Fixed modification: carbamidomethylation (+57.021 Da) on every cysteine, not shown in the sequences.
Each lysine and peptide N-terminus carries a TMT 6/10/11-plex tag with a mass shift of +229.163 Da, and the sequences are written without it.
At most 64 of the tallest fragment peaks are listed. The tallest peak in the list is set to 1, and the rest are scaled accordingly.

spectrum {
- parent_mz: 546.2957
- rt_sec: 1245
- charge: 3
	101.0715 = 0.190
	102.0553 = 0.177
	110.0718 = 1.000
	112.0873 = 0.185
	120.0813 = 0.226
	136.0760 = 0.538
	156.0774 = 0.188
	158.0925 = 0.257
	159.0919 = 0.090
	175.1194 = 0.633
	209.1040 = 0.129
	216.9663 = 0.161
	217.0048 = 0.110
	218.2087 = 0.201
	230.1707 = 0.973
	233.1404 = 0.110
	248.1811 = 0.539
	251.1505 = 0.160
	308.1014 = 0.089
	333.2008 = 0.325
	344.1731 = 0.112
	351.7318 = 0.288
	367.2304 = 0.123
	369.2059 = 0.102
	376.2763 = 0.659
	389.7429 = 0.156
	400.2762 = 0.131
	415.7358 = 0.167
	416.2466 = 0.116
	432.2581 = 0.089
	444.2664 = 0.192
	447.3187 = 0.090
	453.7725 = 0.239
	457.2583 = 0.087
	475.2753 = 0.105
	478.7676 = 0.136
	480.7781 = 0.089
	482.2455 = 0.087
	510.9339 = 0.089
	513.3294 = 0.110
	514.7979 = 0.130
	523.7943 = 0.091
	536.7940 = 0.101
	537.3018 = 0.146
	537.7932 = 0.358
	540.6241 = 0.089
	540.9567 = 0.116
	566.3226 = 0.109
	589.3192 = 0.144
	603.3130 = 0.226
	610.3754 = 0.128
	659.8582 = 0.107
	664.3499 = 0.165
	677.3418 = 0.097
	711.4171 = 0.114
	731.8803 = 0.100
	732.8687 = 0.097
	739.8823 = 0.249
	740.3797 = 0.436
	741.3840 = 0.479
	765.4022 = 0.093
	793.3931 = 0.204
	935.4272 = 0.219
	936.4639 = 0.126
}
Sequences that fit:
* KDEENMLSGR	0.99
Formula: C62[13C]8H119N17[15N]2O23S | Error: -0.2 ppm | Bonds covered: 6 of 9 | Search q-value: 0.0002 | Observed mass: 1635.865 Da | Stretches of unproven order: K1-D2, S8-G9
Ions assigned: cleaved tag at 230.1707, y1 at 175.1194, b5++ at 537.7932, b2++ at 351.7318, y1-NH3 at 158.0925, b6++ at 603.3130, y8 at 935.4272, R-NH3 immonium at 112.0873, E immonium at 102.0553, p-NH3+++ 13C at 540.9567, b7++ at 659.8582, b9++ at 731.8803, y6 at 677.3418, y4 at 432.2581, b4++ at 480.7781, p-NH3+++ at 540.6241

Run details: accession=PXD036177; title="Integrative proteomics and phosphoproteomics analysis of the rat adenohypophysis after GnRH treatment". Source species: Rattus norvegicus. Protein cleavage by trypsin. For these measurements the instrument was Q Exactive HF and fragmentation was done by HCD.